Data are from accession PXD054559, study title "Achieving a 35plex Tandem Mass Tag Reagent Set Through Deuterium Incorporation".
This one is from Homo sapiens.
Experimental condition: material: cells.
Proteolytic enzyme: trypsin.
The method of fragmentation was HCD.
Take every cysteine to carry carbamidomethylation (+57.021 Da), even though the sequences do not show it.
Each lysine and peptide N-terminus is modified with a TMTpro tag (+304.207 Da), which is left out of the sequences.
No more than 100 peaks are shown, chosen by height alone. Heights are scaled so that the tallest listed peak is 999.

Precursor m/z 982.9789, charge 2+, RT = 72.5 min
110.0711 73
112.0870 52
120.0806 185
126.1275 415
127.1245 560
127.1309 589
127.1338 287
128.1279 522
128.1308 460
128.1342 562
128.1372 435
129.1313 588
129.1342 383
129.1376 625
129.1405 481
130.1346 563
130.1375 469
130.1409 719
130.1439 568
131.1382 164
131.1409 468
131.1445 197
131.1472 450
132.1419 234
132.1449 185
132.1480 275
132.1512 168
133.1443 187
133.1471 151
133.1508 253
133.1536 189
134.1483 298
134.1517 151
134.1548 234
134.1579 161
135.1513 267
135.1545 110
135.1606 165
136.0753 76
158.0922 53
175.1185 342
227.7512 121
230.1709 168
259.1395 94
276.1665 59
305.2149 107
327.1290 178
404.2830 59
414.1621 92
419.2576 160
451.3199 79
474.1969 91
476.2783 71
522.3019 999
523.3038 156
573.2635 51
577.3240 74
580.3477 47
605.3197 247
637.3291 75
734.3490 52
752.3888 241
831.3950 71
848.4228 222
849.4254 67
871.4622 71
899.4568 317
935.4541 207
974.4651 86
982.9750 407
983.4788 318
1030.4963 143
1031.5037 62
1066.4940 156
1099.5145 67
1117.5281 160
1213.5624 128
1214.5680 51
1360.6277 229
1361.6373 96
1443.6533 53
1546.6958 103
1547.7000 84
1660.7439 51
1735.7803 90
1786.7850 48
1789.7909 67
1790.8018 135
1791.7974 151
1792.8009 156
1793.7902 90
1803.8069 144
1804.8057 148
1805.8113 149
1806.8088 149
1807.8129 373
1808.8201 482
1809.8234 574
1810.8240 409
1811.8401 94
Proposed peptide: NGEFFMSPNDFVTR
How sure: 99%
Could also be: nothing close
Elemental formula: C82[13C]7H130N20[15N]2O26S | Theoretical neutral mass: 1963.9423 Da | Precursor mass error: +0.5 ppm | Cleavages seen: 11 of 13 | From protein: Electrogenic aspartate/glutamate antiporter SLC25A13, mitochondrial (SLC25A13, Q9UJS0) | Residues: 30-43 | Taxon: Homo sapiens | Precursor neutral mass: 1963.943 Da
Labelled peaks: 175.1185 [y_1], 276.1665 [y_2], 522.3019 [y_4], 637.3291 [y_5], 848.4228 [y_7], 935.4541 [y_8], 1066.4940 [y_9], 1213.5624 [y_10], 1360.6277 [y_11], 1546.6958 [y_13], 419.2576 [b_1], 476.2783 [b_2], 605.3197 [b_3], 752.3888 [b_4], 899.4568 [b_5], 1030.4963 [b_6], 1117.5281 [b_7], 1443.6533 [b_10], 158.0922 [y_1-NH3], 259.1395 [y_2-NH3], 734.3490 [y_6-NH3], 831.3950 [y_7-NH3], 1099.5145 [b_7-H2O], 577.3240 [a_3], 871.4622 [a_5], 974.4651 [p-NH3++], 982.9750 [p++], 327.1290 [int(PND)], 414.1621 [int(SPND)], 474.1969 [int(PNDF)], 573.2635 [int(PNDFV)], 112.0870 [Imm-R-NH3], 120.0806 [Imm-F], 305.2149 [whole tag], 126.1275 [tag reporter], 127.1245 [tag reporter], 127.1309 [tag reporter], 127.1338 [tag reporter], 128.1279 [tag reporter], 128.1308 [tag reporter], 128.1342 [tag reporter], 128.1372 [tag reporter], 129.1313 [tag reporter], 129.1342 [tag reporter], 129.1376 [tag reporter], 129.1405 [tag reporter], 130.1346 [tag reporter], 130.1375 [tag reporter], 130.1409 [tag reporter], 130.1439 [tag reporter], 131.1382 [tag reporter], 131.1409 [tag reporter], 131.1445 [tag reporter], 131.1472 [tag reporter], 132.1419 [tag reporter], 132.1449 [tag reporter], 132.1480 [tag reporter], 132.1512 [tag reporter], 133.1443 [tag reporter], 133.1471 [tag reporter], 133.1508 [tag reporter], 133.1536 [tag reporter], 134.1483 [tag reporter], 134.1517 [tag reporter], 134.1548 [tag reporter], 134.1579 [tag reporter], 135.1513 [tag reporter], 135.1545 [tag reporter], 135.1606 [tag reporter], 523.3038 [y_4 iso1], 849.4254 [y_7 iso1], 983.4788 [p++ iso1], 1031.5037 [b_6 iso1], 1214.5680 [y_10 iso1], 1361.6373 [y_11 iso1], 1547.7000 [y_13 iso1]